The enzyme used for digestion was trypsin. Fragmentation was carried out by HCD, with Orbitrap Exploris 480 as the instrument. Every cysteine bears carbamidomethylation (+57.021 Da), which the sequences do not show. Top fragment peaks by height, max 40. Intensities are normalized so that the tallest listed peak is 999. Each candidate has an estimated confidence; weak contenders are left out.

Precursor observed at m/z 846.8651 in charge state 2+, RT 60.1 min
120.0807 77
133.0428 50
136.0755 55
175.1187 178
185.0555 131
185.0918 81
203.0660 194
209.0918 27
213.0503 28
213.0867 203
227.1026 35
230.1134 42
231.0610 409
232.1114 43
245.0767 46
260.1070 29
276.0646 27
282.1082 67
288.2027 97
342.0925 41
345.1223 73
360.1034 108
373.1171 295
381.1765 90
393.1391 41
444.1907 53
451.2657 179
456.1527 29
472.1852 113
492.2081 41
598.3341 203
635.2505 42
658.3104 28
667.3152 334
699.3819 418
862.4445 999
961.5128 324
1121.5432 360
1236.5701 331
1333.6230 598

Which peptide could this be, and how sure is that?
* DDEPDCVYTFYLR [near certain]

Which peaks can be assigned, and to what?
- y6, 862.4445
- y10, 1333.6230
- y5, 699.3819
- b2, 231.0610
- y8, 1121.5432
- y10^2, 667.3152
- y9, 1236.5701
- y7, 961.5128
- internal-PDC, 373.1171
- internal-PD, 213.0867
- y4, 598.3341
- a2, 203.0660
- y3, 451.2657
- y1, 175.1187
- internal-PDCV, 472.1852
- b3, 360.1034
- y2, 288.2027
- internal-PD-CO, 185.0918
- Imm-F, 120.0807
- Imm-Y, 136.0755
- Imm-C(cam), 133.0428
- internal-DE, 245.0767
- internal-CV-CO, 232.1114
- internal-PDCVY, 635.2505
- b3-H2O, 342.0925
- internal-EP, 227.1026
- internal-CV, 260.1070
- y10-H2O^2, 658.3104
- b2-H2O, 213.0503
- internal-EP-H2O, 209.0918
- internal-DC, 276.0646

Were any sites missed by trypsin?
Zero.